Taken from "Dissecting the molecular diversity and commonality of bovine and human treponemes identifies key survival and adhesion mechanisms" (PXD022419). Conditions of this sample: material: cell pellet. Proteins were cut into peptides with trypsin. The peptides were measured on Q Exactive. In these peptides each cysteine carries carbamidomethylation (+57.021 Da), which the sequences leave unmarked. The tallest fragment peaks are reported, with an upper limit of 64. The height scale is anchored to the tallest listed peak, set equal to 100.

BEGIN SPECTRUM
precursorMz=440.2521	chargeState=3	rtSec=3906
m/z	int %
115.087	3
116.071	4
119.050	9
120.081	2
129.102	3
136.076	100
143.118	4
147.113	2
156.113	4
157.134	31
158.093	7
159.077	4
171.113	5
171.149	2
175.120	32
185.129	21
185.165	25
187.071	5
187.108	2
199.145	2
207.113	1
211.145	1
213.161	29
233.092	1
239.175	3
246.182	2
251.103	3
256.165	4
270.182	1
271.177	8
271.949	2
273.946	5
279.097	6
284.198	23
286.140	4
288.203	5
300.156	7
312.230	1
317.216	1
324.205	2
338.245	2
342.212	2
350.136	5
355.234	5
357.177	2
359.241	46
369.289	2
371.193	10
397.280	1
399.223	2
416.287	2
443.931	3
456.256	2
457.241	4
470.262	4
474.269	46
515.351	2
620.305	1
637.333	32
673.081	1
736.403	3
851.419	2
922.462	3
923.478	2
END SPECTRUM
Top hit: IVAIADVYDALR [99%]
Mods: none
Theoretical neutral mass: 1317.7293 Da
Error: +4.0 ppm
Matched intensity: 87%
Backbone bonds with an ion: 9 of 11
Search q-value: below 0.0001
Neutral mass: 1317.734 Da
Order not fixed by the main ion series: I1-V2, A5-D6
Fragment ions:
136.076 immonium Y
143.118 int. VA-CO
157.134 int. AI-CO
158.093 y1-NH3
159.077 int. AD-CO
171.113 int. VA
175.120 y1
185.129 int. AI
185.165 a2
187.071 int. AD
213.161 b2
251.103 int. YD-CO
256.165 int. AIA
271.177 y2-NH3
279.097 int. YD
284.198 b3
286.140 int. ADV
288.203 y2
300.156 int. IAD
342.212 y3-NH3
350.136 int. YDA
355.234 int. VAIA
359.241 y3
369.289 a4
371.193 int. AIAD
397.280 b4
399.223 int. IADV
456.256 y4-H2O
457.241 y4-NH3
474.269 y4
620.305 y5-NH3
637.333 y5
736.403 y6
922.462 y8